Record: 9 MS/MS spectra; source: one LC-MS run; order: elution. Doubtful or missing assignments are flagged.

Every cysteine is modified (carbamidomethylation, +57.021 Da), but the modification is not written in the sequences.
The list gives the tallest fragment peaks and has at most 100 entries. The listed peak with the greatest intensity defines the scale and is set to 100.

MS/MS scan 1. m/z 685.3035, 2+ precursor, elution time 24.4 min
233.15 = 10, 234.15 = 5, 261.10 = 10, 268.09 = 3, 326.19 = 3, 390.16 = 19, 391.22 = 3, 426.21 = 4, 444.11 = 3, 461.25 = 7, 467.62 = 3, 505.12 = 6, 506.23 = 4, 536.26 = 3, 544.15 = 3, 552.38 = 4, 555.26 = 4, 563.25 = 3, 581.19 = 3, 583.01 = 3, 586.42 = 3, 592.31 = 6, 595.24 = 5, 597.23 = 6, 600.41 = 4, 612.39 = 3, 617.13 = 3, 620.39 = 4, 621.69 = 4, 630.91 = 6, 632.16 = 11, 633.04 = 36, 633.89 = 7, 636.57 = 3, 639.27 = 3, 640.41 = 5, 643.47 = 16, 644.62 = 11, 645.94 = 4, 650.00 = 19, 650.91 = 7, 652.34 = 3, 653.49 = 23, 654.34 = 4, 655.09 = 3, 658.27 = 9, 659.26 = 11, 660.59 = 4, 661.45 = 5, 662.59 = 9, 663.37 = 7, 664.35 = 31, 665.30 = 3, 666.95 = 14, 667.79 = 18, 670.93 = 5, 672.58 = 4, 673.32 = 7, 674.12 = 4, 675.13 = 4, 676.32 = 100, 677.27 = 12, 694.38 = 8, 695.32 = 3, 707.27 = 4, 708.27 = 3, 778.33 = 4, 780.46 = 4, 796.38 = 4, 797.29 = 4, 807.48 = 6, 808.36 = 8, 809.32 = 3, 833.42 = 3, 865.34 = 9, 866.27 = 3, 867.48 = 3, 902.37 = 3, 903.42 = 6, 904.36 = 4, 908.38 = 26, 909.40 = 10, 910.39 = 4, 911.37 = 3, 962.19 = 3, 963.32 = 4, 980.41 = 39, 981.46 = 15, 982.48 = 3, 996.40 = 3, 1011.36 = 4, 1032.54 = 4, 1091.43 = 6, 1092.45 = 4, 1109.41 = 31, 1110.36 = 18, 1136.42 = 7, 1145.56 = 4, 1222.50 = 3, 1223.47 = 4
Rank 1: M[Oxidation]IEN[Deamidated]GTDMNLSK
Confidence: firm, 99%
Other possibilities: none
Molecular formula: C54H92N14O23S2
Calculated mass: 1368.5901 Da
Cleavages seen: 10 of 11
Observed mass: 1368.592 Da
Interpreted peaks: 233.15 [a(2)], 234.15 [y(2)], 261.10 [b(2)], 390.16 [b(3)], 391.22 [b(3) iso1], 461.25 [y(4)], 505.12 [b(4)], 544.15 [b(5)-H2O], 592.31 [y(5)], 676.32 [precursor-H2O++], 707.27 [y(6)], 778.33 [b(7)], 808.36 [y(7)], 809.32 [y(7) iso1], 865.34 [y(8)], 866.27 [y(8) iso1], 980.41 [y(9)], 981.46 [y(9) iso1], 1091.43 [y(10)-H2O], 1109.41 [y(10)], 1110.36 [y(10) iso1], 1136.42 [b(10)], 1222.50 [y(11)], 1223.47 [b(11)]

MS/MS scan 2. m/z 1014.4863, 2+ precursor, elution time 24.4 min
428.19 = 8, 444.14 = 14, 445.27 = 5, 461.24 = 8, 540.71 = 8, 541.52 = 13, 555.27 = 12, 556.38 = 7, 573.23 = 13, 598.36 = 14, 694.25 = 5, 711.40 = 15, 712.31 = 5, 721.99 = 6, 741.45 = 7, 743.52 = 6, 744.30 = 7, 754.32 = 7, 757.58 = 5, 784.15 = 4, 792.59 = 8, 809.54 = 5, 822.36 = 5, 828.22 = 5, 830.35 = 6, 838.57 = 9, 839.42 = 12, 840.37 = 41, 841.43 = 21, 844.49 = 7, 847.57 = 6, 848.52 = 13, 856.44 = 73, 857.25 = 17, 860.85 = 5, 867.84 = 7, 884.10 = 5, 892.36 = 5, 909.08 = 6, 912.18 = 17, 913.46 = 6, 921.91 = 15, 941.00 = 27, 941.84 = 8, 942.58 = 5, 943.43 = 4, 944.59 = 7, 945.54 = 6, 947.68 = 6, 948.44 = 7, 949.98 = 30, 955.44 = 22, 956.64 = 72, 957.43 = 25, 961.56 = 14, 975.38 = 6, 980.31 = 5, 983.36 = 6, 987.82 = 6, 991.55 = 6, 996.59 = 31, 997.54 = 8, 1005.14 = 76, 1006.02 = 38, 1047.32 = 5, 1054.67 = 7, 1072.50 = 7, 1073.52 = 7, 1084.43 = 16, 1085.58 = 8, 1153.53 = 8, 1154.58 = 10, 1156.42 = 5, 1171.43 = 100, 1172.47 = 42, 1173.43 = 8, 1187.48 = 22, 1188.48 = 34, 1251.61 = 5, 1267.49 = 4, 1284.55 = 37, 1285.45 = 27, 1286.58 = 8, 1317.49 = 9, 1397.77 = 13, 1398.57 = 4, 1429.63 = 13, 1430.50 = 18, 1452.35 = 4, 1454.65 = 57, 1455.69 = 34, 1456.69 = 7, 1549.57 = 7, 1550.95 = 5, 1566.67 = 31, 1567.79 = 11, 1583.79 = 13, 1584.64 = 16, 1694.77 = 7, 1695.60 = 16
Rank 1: DAEKEGLISEDELHQGEK via the M+1 peak
Confidence: firm, 99%
Other possibilities: none
Molecular formula: C84H135N23O35
Calculated mass: 2025.9491 Da
Cleavages seen: 13 of 17
Observed mass: 2026.958 Da (M+1 peak)
Interpreted peaks: 444.14 [b(4)], 445.27 [b(4) iso1], 461.24 [y(4)], 555.27 [b(5)-H2O], 573.23 [b(5)], 598.36 [y(5)], 694.25 [y(6)-NH3], 711.40 [y(6)], 712.31 [y(6) iso1], 822.36 [y(7)-H2O], 839.42 [b(8)-NH3], 840.37 [y(7)], 841.43 [y(7) iso1], 856.44 [b(8)], 857.25 [b(8) iso1], 941.00 [b(17)++], 943.43 [b(9)], 955.44 [y(8)], 956.64 [y(17)++], 1005.14 [precursor-H2O++], 1072.50 [b(10)], 1084.43 [y(9)], 1085.58 [y(9) iso1], 1153.53 [y(10)-H2O], 1171.43 [y(10)], 1172.47 [y(10) iso1], 1187.48 [b(11)], 1267.49 [y(11)-NH3], 1284.55 [y(11)], 1285.45 [y(11) iso1], 1397.77 [y(12)], 1429.63 [b(13)], 1454.65 [y(13)], 1455.69 [y(13) iso1], 1549.57 [b(14)-NH3], 1566.67 [b(14)], 1567.79 [b(14) iso1], 1583.79 [y(14)], 1584.64 [y(14) iso1]

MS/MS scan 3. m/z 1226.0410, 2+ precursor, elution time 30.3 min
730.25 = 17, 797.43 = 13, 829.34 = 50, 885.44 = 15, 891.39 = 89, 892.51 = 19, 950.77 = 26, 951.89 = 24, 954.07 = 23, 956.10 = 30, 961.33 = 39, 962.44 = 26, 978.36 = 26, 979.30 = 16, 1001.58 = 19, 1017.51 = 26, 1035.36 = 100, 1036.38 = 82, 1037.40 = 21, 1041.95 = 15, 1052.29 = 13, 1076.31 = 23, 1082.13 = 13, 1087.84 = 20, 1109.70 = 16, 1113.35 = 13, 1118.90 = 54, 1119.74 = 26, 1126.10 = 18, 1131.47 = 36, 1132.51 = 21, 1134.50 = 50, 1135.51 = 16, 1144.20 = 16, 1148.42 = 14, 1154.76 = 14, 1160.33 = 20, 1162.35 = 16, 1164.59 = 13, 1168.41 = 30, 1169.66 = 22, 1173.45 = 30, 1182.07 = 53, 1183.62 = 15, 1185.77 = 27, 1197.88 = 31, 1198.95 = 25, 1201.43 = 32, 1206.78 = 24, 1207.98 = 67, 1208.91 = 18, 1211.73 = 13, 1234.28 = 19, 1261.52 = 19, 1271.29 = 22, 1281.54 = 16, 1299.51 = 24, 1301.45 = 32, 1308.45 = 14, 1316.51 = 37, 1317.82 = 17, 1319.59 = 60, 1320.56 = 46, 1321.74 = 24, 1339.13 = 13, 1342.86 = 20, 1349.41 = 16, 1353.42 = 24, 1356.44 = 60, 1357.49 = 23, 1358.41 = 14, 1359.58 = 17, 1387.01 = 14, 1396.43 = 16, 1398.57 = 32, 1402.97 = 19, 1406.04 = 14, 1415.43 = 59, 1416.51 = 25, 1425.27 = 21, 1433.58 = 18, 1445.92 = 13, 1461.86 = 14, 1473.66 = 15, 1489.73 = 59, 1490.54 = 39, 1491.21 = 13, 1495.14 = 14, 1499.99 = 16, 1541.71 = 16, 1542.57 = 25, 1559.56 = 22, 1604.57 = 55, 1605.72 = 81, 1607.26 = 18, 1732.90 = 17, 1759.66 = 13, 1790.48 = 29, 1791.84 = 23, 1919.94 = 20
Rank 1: NVGEMEDAN[Deamidated]GIGQVGSPACGDIMK via the M+1 peak
Confidence: good, 90%
Other possibilities: none
Molecular formula: C98H160N28O39S3
Calculated mass: 2449.0560 Da
Cleavages seen: 10 of 23
Observed mass: 2450.067 Da (M+1 peak)
Interpreted peaks: 829.34 [b(8)-NH3 or y(17)-H2O++], 891.39 [y(8)], 892.51 [y(8) iso1], 961.33 [b(9)], 962.44 [b(9) iso1], 978.36 [y(9)], 979.30 [y(9) iso1], 1035.36 [y(10)], 1036.38 [y(10) iso1], 1113.35 [b(11)-H2O], 1118.90 [y(22)++], 1131.47 [b(11)], 1132.51 [b(11) iso1], 1134.50 [y(11)], 1135.51 [y(11) iso1], 1168.41 [y(23)++], 1299.51 [b(13)-NH3], 1316.51 [b(13)], 1319.59 [y(13)], 1320.56 [y(13) iso1], 1398.57 [b(14)-NH3], 1489.73 [y(15)], 1490.54 [y(15) iso1], 1541.71 [b(16)-H2O], 1542.57 [b(16)-NH3], 1559.56 [b(16)], 1604.57 [y(16)], 1919.94 [y(19)]

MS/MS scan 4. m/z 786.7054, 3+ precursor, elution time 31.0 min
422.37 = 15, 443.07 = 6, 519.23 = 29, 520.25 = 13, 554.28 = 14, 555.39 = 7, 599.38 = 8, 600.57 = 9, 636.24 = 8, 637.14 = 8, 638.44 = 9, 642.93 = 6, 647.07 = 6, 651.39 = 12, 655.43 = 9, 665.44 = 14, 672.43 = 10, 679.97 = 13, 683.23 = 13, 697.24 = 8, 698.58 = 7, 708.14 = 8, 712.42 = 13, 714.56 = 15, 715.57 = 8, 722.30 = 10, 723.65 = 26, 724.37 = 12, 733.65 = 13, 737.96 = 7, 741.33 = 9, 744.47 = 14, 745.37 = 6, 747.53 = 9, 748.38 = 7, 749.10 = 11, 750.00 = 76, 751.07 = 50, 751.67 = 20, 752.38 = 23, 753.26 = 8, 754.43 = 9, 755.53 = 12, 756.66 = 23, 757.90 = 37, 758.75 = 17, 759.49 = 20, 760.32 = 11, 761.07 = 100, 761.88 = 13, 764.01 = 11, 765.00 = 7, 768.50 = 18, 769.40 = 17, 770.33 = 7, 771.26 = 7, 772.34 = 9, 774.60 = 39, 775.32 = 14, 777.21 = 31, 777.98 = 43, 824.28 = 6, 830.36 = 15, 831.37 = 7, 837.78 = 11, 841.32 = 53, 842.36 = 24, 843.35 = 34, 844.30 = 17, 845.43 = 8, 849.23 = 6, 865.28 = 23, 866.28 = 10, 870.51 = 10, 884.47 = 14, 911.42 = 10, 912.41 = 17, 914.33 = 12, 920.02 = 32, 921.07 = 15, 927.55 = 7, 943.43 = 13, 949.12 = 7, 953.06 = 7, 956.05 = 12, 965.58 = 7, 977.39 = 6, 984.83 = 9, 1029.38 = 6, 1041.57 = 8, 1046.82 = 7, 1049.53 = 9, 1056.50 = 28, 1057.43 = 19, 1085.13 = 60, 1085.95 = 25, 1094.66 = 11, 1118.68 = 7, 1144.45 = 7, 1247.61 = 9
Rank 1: AVAENDMVLISAGSSAGTEDYTR via the M+1 peak
Confidence: good, 90%
Other possibilities: none
Molecular formula: C97H157N27O39S
Calculated mass: 2356.0853 Da
Cleavages seen: 10 of 22
Observed mass: 2357.094 Da (M+1 peak)
Interpreted peaks: 554.28 [y(4)], 636.24 [b(13)++], 651.39 [y(13)++], 679.97 [b(14)++], 683.23 [y(5)], 708.14 [y(14)++], 723.65 [b(15)++], 750.00 [b(16)-H2O++], 824.28 [y(7)-NH3], 830.36 [b(8)], 831.37 [b(8) iso1], 837.78 [b(18)++], 841.32 [y(7)], 842.36 [y(7) iso1], 912.41 [y(8)], 943.43 [b(9)], 1041.57 [b(21)++], 1056.50 [b(10)], 1057.43 [b(10) iso1], 1085.13 [y(21)-H2O++]

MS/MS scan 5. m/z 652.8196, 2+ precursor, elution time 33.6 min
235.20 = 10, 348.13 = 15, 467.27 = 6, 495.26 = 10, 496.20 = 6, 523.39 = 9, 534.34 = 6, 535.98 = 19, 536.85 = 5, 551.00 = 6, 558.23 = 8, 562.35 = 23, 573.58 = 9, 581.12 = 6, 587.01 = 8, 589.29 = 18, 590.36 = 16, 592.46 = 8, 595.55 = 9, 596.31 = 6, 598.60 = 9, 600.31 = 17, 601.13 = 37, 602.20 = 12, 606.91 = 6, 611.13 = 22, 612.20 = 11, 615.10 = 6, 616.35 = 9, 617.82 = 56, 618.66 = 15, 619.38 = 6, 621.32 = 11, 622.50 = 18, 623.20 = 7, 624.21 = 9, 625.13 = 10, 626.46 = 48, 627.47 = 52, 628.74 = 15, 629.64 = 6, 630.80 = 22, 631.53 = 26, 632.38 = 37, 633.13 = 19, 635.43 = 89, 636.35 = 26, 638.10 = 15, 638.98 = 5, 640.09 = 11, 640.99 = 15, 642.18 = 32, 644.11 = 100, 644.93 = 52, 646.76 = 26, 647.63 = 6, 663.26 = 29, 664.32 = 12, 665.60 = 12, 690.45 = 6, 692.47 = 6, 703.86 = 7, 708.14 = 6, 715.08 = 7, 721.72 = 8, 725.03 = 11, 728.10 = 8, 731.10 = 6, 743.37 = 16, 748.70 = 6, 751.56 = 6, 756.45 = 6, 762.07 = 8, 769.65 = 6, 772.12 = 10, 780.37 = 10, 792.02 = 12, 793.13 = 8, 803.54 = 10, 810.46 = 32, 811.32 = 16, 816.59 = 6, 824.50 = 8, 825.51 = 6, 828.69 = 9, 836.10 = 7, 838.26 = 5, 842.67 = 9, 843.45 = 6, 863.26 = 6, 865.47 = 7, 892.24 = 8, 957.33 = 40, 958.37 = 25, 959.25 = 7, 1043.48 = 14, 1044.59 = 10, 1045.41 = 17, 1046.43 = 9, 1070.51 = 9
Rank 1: SFIFFTNN[Deamidated]ASR
Confidence: tentative, 60%
Other possibilities: SFIFFTN[Deamidated]NASR (tentative, 40%)
Observed mass: 1303.625 Da
Interpreted peaks under the best match: 235.20 [b(2)], 348.13 [b(3)], 467.27 [a(4)], 495.26 [b(4)], 535.98 [y(9)++], 562.35 [y(5)], 624.21 [b(5)-H2O], 642.18 [b(5)], 644.11 [precursor-H2O++], 663.26 [y(6)], 664.32 [y(6) iso1], 743.37 [b(6)], 810.46 [y(7)], 811.32 [y(7) iso1], 957.33 [y(8)], 958.37 [y(8) iso1], 1043.48 [b(9)], 1044.59 [b(9) iso1], 1070.51 [y(9)]

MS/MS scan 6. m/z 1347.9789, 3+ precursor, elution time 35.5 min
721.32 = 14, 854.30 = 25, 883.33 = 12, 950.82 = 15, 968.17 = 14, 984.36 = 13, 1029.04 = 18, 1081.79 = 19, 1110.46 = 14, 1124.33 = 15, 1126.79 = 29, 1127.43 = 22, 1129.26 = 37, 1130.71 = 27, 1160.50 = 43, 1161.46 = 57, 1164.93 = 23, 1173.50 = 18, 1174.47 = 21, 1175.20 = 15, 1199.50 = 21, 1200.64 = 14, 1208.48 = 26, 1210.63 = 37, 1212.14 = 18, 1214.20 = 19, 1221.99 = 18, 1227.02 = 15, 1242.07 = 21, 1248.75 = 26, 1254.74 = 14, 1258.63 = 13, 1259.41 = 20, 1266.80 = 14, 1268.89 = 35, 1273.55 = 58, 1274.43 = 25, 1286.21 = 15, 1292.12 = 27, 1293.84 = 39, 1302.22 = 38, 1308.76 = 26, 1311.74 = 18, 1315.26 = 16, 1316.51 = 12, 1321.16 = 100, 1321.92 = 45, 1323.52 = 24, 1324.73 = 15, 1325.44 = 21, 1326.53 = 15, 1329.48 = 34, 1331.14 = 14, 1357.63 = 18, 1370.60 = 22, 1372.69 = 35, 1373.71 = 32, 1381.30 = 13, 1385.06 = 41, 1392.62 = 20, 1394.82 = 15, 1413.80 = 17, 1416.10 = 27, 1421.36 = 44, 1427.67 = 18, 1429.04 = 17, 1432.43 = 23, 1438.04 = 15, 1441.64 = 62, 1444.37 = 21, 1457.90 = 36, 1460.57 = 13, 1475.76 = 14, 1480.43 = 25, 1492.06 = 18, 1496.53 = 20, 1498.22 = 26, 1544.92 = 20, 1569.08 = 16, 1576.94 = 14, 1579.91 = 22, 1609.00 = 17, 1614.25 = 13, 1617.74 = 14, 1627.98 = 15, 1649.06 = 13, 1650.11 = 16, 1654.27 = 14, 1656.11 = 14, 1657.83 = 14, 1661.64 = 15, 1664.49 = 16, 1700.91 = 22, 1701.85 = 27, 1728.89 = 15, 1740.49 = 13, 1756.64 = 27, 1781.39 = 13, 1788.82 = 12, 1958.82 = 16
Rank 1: LKDGLLPTGADEPFNAAADGEAVN[Deamidated]ETAVLNYYNENTDK via the M+1 peak
Confidence: fair, 65%
Other possibilities: LKDGLLPTGADEPFNAAADGEAVNETAVLNYYNENTDK via the M+2 peak (speculative, 10%); LKDGLLPTGADEPFN[Deamidated]AAADGEAVNETAVLNYYNENTDK via the M+1 peak (speculative, 10%)
Observed mass: 4040.915 Da (M+1 peak)
Interpreted peaks under the best match: 883.33 [y(7)], 1081.79 [b(11)], 1127.43 [b(23)++], 1130.71 [y(20)++], 1160.50 [y(9)], 1210.63 [b(12)], 1273.55 [y(10)], 1274.43 [y(10) iso1], 1293.84 [y(24)++], 1372.69 [y(11)], 1373.71 [y(11) iso1], 1385.06 [b(28)++], 1416.10 [y(26)++], 1441.64 [b(29)++], 1498.22 [b(30)++], 1544.92 [y(13)], 1579.91 [b(31)++], 1661.64 [b(32)++], 1788.82 [y(15)], 1958.82 [y(17)]

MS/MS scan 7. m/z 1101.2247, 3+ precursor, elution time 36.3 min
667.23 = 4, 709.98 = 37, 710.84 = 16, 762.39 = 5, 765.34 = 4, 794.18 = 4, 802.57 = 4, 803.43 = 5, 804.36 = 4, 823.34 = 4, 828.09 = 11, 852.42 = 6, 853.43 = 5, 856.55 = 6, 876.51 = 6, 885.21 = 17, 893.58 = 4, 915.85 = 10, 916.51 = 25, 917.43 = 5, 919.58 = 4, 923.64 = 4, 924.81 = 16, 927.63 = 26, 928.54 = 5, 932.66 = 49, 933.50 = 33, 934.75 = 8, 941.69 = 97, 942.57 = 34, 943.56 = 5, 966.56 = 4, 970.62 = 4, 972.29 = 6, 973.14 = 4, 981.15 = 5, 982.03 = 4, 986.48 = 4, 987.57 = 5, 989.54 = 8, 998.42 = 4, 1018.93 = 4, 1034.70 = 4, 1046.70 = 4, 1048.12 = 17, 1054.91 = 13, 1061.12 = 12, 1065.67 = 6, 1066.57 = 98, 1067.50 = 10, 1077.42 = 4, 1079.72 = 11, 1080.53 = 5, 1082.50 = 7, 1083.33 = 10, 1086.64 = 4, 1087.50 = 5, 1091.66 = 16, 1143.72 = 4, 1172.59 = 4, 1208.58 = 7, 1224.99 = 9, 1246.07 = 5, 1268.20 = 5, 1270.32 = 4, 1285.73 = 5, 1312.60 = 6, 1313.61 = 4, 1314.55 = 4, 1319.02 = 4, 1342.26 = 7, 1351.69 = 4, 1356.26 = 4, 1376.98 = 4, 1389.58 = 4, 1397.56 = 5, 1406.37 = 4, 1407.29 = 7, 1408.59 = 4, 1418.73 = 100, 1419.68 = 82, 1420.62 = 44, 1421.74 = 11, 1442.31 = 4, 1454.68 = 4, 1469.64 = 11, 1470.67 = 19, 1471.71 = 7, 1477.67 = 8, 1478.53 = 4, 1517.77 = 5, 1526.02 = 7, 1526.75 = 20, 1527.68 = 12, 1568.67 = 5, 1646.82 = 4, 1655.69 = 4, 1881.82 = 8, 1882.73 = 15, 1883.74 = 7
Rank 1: NAQGDLYATGHDLIGQ[Deamidated]GGIPLENISFEAAVTK via the M+1 peak
Confidence: tentative, 60%
Other possibilities: NAQGDLYATGHDLIGQGGIPLEN[Deamidated]ISFEAAVTK via the M+1 peak (speculative, 25%)
Observed mass: 3300.652 Da (M+1 peak)
Interpreted peaks under the best match: 709.98 [y(13)++], 762.39 [b(7)], 765.34 [y(7)], 852.42 [y(8)], 885.21 [b(18)++], 916.51 [y(18)++], 941.69 [b(19)++], 1079.72 [y(10)], 1080.53 [y(10) iso1], 1208.58 [y(11)], 1224.99 [b(24)++], 1270.32 [y(25)++], 1342.26 [b(26)++], 1351.69 [y(26)++], 1418.73 [y(13)], 1419.68 [y(13) iso1], 1442.31 [b(28)++], 1469.64 [b(14)], 1477.67 [b(29)++], 1526.75 [b(15)], 1527.68 [b(15) iso1], 1655.69 [b(16)], 1882.73 [b(19)], 1883.74 [b(19) iso1]

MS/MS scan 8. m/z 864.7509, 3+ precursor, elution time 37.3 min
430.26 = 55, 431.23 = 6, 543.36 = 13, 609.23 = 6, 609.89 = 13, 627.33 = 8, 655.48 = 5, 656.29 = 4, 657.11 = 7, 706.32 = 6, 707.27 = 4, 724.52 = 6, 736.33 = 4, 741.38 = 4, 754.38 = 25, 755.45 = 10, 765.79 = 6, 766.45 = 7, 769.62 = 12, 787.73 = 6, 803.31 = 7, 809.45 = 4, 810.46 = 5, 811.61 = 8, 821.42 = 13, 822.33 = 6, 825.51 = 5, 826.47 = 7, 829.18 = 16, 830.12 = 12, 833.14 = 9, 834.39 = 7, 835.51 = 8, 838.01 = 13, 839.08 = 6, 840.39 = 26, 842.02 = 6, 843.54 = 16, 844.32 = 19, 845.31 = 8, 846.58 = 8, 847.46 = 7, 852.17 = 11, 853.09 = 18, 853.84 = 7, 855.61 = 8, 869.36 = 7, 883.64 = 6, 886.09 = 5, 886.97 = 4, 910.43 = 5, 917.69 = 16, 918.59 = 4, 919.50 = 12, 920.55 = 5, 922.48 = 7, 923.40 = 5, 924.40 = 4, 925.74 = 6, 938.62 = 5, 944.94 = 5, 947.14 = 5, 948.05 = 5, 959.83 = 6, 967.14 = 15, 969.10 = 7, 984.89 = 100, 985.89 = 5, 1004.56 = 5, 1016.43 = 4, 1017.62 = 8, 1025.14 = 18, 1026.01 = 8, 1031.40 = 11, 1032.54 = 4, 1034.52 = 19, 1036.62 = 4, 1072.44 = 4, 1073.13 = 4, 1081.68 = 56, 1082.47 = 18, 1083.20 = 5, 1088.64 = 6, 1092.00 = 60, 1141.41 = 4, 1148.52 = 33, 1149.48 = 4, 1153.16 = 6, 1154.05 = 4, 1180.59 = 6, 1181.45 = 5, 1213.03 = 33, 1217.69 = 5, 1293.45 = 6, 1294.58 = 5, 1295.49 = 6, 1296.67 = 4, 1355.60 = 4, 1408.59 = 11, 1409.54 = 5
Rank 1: YSYQIVDPDVSTMGLTDYLPGTR via the M+1 peak
Confidence: firm, 99%
Other possibilities: none
Molecular formula: C115H175N27O39S
Calculated mass: 2590.2261 Da
Cleavages seen: 8 of 22
Observed mass: 2591.231 Da (M+1 peak)
Interpreted peaks: 430.26 [y(4)], 431.23 [y(4) iso1], 543.36 [y(5)], 627.33 [a(5)], 736.33 [b(6)-H2O], 754.38 [b(6)], 755.45 [b(6) iso1], 821.42 [y(7)], 822.33 [y(7) iso1], 853.09 [y(16)-H2O++], 869.36 [b(7)], 919.50 [y(17)++], 922.48 [y(8)], 923.40 [y(8) iso1], 969.10 [y(18)++], 1025.14 [b(18)++], 1081.68 [b(19)++], 1180.59 [b(10)], 1181.45 [b(10) iso1]

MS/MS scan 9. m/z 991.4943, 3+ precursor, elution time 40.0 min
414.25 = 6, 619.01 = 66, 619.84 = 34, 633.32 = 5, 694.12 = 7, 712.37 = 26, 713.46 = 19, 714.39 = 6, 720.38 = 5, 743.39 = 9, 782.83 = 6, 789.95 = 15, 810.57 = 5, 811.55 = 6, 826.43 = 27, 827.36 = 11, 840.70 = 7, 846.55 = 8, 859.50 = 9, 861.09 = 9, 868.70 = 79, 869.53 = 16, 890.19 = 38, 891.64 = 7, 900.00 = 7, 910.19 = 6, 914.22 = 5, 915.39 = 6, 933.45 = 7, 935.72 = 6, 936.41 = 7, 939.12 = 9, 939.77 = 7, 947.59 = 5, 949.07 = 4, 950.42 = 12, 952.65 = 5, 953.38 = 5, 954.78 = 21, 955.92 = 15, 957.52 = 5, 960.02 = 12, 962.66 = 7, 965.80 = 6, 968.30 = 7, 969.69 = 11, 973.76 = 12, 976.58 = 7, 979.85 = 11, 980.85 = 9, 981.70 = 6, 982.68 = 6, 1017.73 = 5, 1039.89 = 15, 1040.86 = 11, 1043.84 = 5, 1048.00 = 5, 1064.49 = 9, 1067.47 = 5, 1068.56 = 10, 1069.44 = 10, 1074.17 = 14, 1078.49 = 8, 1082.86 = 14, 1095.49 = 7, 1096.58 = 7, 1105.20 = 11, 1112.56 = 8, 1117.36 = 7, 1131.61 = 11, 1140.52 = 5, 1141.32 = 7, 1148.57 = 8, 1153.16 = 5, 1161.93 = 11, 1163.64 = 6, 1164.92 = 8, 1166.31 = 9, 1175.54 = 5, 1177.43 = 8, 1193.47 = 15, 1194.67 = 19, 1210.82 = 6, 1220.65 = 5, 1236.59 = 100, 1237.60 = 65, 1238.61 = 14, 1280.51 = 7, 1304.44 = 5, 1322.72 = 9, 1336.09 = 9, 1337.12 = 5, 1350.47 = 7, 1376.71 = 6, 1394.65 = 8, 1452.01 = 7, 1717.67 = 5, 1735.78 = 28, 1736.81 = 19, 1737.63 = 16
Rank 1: NWITESYVAETVDNIPAELN[Deamidated]PNPLGSK
Confidence: speculative, 20%
Other possibilities: NWITESYVAETVDNIPAELNPNPLGSK via the M+1 peak (speculative, 5%); NWITESYVAETVDN[Deamidated]IPAELNPNPLGSK (speculative, 5%); NWITESYVAETVDNIPAELNPN[Deamidated]PLGSK (speculative, 5%)
Observed mass: 2971.461 Da
Interpreted peaks under the best match: 712.37 [y(7)], 859.50 [b(15)-H2O++], 868.70 [b(15)++], 890.19 [y(17)++], 952.65 [b(17)++], 954.78 [y(18)++], 1039.89 [y(20)++], 1064.49 [b(9)], 1069.44 [y(10)], 1140.52 [y(11)], 1164.92 [y(22)++], 1175.54 [b(10)-H2O], 1193.47 [b(10)], 1236.59 [b(22)++], 1735.78 [b(15)], 1736.81 [b(15) iso1]

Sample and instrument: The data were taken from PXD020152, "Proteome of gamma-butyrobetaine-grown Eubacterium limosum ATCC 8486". Sampled organism(s): Eubacterium limosum. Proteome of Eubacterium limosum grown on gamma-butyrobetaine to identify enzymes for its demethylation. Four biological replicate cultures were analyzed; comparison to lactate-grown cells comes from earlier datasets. Cells lysed (RIPA, urea/thiourea), TCA precipitated, reduced, alkylated, trypsin digested; online 2D LC (high-pH C18 in 8 fractions, then low-pH C18) on Orbitrap Fusion, data-dependent MS/MS. The sample: strain: ATCC 8486; genome: CP019962.1; material: cells; treatment: gamma-butyrobetaine as growth substrate; dose: 50 mM; medium: defined anaerobic low salt medium. The sample was digested using trypsin. Instrument = Orbitrap Fusion. Fragment tolerance: 0.5 m/z.